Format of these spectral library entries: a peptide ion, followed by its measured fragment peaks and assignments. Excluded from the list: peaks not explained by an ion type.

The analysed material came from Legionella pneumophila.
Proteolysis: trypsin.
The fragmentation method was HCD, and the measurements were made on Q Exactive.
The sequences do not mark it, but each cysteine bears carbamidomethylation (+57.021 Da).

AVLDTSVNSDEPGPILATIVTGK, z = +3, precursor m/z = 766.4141
102.06/28 (imm E)
129.10/15 (y1-H2O)
143.12/52 (a2)
155.08/26 (internal-PG)
171.11/65 (b2)
183.15/52 (internal-PI-CO)
204.13/18 (y2)
211.14/25 (internal-PI)
305.18/47 (y3)
365.22/22 (internal-PGPI)
404.25/30 (y4)
478.30/21 (internal-PGPIL)
500.27/15 (b5)
506.82/38 (y10^2)
583.86/71 (y12^2)
587.30/14 (b6)
618.38/36 (y6)
668.36/24 (b7-H2O)
689.42/85 (y7)
802.50/100 (y8)
915.59/18 (y9)
1012.64/40 (y10)
1069.66/33 (y11)
1166.71/67 (y12)
Assignment confidence: very high